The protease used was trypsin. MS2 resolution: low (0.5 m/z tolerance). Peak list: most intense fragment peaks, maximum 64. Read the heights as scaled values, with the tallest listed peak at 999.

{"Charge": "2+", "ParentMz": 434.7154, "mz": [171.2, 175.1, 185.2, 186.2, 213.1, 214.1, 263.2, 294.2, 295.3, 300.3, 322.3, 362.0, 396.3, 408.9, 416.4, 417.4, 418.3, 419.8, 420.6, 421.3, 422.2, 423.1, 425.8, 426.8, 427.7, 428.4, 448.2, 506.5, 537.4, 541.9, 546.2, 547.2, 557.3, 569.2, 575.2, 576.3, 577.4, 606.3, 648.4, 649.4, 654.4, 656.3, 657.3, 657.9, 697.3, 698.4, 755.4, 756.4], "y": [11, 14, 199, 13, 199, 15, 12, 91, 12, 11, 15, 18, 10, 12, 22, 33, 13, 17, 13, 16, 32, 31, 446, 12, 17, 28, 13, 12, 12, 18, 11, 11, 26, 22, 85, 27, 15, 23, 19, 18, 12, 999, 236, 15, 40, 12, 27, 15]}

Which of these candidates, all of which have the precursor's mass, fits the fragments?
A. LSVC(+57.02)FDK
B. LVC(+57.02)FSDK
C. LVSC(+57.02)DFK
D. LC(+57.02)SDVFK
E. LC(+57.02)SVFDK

Option C. A count of matched b and y ions gives 4 for A, 3 for B, 8 for C, 3 for D and 2 for E.

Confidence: 98%
Assignments: a2+ 185.2 | b2+ 213.1 | y2+ 294.2 | parent-H2O++ 425.8 | b5-H2O+ 557.3 | y4+ 569.2 | b5+ 575.2 | b5+ iso1 576.3 | y5+ 656.3 | y5+ iso1 657.3 | y6+ 755.4 | y6+ iso1 756.4